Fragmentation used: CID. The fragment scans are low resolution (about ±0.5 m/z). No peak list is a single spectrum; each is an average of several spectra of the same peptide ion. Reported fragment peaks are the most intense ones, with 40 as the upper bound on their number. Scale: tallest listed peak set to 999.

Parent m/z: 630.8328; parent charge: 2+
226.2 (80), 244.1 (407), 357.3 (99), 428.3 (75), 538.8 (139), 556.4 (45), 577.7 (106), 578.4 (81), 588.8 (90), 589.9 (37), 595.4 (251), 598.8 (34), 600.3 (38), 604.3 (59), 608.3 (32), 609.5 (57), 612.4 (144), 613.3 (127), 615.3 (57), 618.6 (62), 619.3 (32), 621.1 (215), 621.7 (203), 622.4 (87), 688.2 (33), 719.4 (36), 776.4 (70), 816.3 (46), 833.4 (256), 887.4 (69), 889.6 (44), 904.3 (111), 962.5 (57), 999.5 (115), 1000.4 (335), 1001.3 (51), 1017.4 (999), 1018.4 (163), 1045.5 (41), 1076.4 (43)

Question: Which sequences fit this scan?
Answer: ALNEGGYQAIPK
Estimated probability: 0.99

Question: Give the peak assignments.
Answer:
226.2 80 y2-H2O+
244.1 407 y2+
357.3 99 y3+
428.3 75 y4+
538.8 139 y10++
556.4 45 y5+
577.7 106 n/a
578.4 81 n/a
588.8 90 n/a
589.9 37 n/a
595.4 251 y11++
598.8 34 n/a
600.3 38 n/a
604.3 59 n/a
608.3 32 n/a
609.5 57 n/a
612.4 144 n/a
613.3 127 n/a
615.3 57 n/a
618.6 62 n/a
619.3 32 n/a
621.1 215 n/a
621.7 203 parent-H2O++
622.4 87 n/a
688.2 33 b7-NH3+
719.4 36 y6+
776.4 70 y7+
816.3 46 n/a
833.4 256 y8+ or b8+
887.4 69 b9-NH3+
889.6 44 n/a
904.3 111 b9+
962.5 57 y9+
999.5 115 b10-H2O+
1000.4 335 b10-NH3+
1001.3 51 b10-NH3+ 13C
1017.4 999 b10+
1018.4 163 b10+ 13C
1045.5 41 n/a
1076.4 43 y10+

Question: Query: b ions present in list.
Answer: b9 and b10.

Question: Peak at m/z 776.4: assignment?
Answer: The peak at m/z 776.4 belongs to y7+, i.e. the last 7 residues (GYQAIPK), charge 1+.

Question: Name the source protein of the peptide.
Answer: Probable electron transfer flavoprotein-ubiquinone oxidoreductase, mitochondrial (SPAC20G8.04c, P87111), residues 383 to 394.